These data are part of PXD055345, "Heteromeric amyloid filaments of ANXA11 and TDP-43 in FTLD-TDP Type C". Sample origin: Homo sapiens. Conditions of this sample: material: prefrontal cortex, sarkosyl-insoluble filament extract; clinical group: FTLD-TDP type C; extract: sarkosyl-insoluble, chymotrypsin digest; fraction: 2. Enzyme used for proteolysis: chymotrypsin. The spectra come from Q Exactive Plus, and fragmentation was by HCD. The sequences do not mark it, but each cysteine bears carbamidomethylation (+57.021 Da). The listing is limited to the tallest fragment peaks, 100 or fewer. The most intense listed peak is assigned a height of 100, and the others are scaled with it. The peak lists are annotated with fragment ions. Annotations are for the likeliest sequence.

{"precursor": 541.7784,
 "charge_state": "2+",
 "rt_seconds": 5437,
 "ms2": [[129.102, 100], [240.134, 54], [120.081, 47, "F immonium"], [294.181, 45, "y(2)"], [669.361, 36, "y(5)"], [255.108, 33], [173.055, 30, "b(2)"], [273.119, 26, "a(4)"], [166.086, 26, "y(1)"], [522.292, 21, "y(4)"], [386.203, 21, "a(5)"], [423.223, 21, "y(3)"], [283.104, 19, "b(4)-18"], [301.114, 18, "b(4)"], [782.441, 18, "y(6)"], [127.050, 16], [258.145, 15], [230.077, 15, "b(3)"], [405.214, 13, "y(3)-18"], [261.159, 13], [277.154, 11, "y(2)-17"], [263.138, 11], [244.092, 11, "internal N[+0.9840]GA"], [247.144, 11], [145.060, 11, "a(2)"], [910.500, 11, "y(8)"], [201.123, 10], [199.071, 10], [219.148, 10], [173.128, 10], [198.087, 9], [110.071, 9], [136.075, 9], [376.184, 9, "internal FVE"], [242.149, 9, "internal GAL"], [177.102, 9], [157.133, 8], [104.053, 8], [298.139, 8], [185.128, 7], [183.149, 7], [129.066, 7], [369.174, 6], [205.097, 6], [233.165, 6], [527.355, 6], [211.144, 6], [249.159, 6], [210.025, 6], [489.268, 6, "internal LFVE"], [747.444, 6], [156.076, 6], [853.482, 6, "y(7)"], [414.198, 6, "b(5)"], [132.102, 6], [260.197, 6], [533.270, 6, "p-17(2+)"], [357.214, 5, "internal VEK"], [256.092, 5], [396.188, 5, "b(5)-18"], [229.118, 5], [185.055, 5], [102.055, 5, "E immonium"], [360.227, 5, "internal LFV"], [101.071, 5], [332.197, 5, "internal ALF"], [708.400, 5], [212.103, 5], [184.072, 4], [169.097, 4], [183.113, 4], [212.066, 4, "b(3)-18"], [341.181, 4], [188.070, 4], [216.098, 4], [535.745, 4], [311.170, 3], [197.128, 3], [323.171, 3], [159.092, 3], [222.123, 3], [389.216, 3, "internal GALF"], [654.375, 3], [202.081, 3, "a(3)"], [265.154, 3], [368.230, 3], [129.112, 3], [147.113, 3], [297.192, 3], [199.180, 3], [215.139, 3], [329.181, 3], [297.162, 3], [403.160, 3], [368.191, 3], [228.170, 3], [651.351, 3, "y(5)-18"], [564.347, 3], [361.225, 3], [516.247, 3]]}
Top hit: GN[+0.9840]GALFVEKF
Conf.: 98%
Alternatives: none
Molecular formula: C51H75N11O15
Calculated monoisotopic mass: 1081.5444 Da
Backbone bonds with an ion: 8 of 9
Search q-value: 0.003
Protein match: Pyruvate carboxylase, mitochondrial (PC, P11498)
Protein's organism: Homo sapiens